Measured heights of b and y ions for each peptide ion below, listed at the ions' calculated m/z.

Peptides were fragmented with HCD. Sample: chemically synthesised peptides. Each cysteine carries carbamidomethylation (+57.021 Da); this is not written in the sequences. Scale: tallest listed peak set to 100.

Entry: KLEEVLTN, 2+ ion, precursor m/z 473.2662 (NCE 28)
133.061 100 y(1)+
234.108 60 y(2)+
242.186 5 b(2)+
347.193 7 y(3)+
371.229 7 b(3)+
407.239 8 b(7)++
500.271 10 b(4)+
599.340 51 b(5)+
712.424 54 b(6)+
813.472 32 b(7)+

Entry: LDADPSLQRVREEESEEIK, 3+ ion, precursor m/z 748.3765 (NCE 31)
147.113 29 y(1)+
229.118 16 b(2)+
260.197 37 y(2)+
300.155 5 b(3)+
389.239 3 y(3)+
415.182 14 b(4)+
605.314 1 y(5)+
819.908 4 b(14)++
914.974 61 y(15)++
927.945 16 b(16)++
972.487 4 y(16)++
992.466 100 b(17)++
1008.006 5 y(17)++
1049.008 21 b(18)++
1065.519 8 y(18)++

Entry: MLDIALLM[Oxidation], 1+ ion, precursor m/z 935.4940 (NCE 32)
166.053 58 y(1)+
245.132 22 b(2)+
279.137 64 y(2)+
360.159 100 b(3)+
392.221 18 y(3)+
463.258 10 y(4)+
473.243 34 b(4)+
544.280 87 b(5)+
576.343 2 y(5)+
657.364 30 b(6)+
770.448 2 b(7)+

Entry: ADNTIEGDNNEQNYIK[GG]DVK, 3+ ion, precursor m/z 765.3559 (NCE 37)
147.113 54 y(1)+
187.071 36 b(2)+
246.181 61 y(2)+
301.114 21 b(3)+
361.208 55 y(3)+
402.162 39 b(4)+
603.346 100 y(4)+
716.430 47 y(5)+
879.493 36 y(6)+
993.536 39 y(7)+
1121.595 14 y(8)+
1250.638 12 y(9)+
1364.680 6 y(10)+

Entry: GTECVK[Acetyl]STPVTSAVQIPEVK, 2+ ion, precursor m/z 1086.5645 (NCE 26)
147.113 2 y(1)+
246.181 9 y(2)+
472.277 75 y(4)+
547.218 10 b(5)+
585.361 13 y(5)+
713.419 12 y(6)+
717.324 14 b(6)+
905.403 11 b(8)+
970.557 4 y(9)+
1071.604 14 y(10)+
1267.726 100 y(12)+
1368.773 18 y(13)+
1455.805 34 y(14)+
1587.768 4 b(15)+
1625.911 22 y(15)+

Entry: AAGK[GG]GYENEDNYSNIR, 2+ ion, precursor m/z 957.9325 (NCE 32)
143.081 4 b(2)+
175.119 14 y(1)+
288.203 4 y(2)+
402.246 6 y(3)+
442.241 17 b(4)+
489.278 23 y(4)+
499.262 3 b(5)+
652.341 17 y(5)+
662.326 8 b(6)+
766.384 35 y(6)+
791.368 4 b(7)+
858.385 7 y(13)++
881.411 31 y(7)+
886.895 10 y(14)++
1010.454 24 y(8)+
1124.497 48 y(9)+
1253.539 51 y(10)+
1416.603 26 y(11)+
1473.624 100 y(12)+

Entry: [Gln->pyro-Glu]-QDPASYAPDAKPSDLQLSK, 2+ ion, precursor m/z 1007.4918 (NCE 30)
147.113 12 y(1)+
234.145 42 y(2)+
324.119 56 b(3)+
347.229 26 y(3)+
395.156 100 b(4)+
475.287 11 y(4)+
482.188 61 b(5)+
543.811 4 y(10)++
588.372 25 y(5)+
601.325 1 y(11)++
645.251 13 b(6)+
649.851 38 y(12)++
685.370 26 y(13)++
703.398 4 y(6)+
716.289 22 b(7)+
766.901 8 y(14)++
790.430 3 y(7)+
810.417 12 y(15)++
887.483 88 y(8)+
894.462 28 y(17)++
934.439 2 b(18)++
1015.578 16 y(9)+
1086.615 30 y(10)+
1201.642 7 y(11)+
1298.695 84 y(12)+
1369.732 26 y(13)+
1426.612 5 b(14)+
1532.796 5 y(14)+
1539.696 2 b(15)+
1619.828 1 y(15)+
1667.755 2 b(16)+
1780.839 1 b(17)+

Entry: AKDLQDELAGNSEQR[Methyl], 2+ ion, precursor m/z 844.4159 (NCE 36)
189.135 21 y(1)+
200.139 31 b(2)+
315.166 57 b(3)+
317.193 43 y(2)+
428.250 18 b(4)+
446.236 5 y(3)+
533.268 10 y(4)+
556.309 11 b(5)+
647.311 8 y(5)+
671.336 12 b(6)+
704.332 73 y(6)+
775.369 100 y(7)+
800.378 11 b(7)+
808.897 3 y(14)++
888.453 65 y(8)+
913.463 7 b(8)+
1017.496 71 y(9)+
1132.523 91 y(10)+
1242.596 13 b(12)+
1260.582 57 y(11)+
1373.666 26 y(12)+
1488.693 33 y(13)+

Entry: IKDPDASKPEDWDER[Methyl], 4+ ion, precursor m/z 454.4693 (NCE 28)
179.110 1 b(3)++
189.135 25 y(1)+
217.106 2 y(3)++
242.186 15 b(2)+
285.150 18 b(5)++
310.145 2 y(4)++
318.177 99 y(2)+
320.669 5 b(6)++
357.213 36 b(3)+
433.204 100 y(3)+
480.707 33 y(7)++
486.888 16 y(12)+++
541.280 2 b(10)++
544.754 13 y(8)++
567.929 47 y(14)+++
569.293 14 b(5)+
588.270 15 y(9)++
598.793 24 b(11)++
619.283 28 y(4)+
623.789 27 y(10)++
640.330 6 b(6)+
681.302 10 y(11)++
727.362 3 b(7)+
729.828 47 y(12)++
734.310 13 y(5)+
787.342 15 y(13)++
863.353 7 y(6)+
960.406 85 y(7)+

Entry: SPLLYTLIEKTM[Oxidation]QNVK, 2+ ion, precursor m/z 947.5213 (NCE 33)
147.113 29 y(1)+
185.092 27 b(2)+
298.176 100 b(3)+
411.260 53 b(4)+
574.324 27 b(5)+
736.366 12 y(6)+
742.395 14 y(12)++
788.455 12 b(7)+
864.461 14 y(7)+
993.503 36 y(8)+
1106.587 24 y(9)+
1219.672 13 y(10)+
1320.719 34 y(11)+
1483.782 26 y(12)+
1596.867 14 y(13)+

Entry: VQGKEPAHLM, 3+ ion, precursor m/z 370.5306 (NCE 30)
150.058 47 y(1)+
228.134 34 b(2)+
263.142 56 y(2)+
271.650 4 b(5)++
284.649 15 y(5)++
285.156 4 b(3)+
400.201 46 y(3)+
413.218 12 y(7)++
424.225 5 b(8)++
441.729 26 y(8)++
471.238 16 y(4)+
505.758 10 y(9)++
542.293 7 b(5)+
568.291 100 y(5)+
697.334 21 y(6)+
710.383 6 b(7)+
882.450 8 y(8)+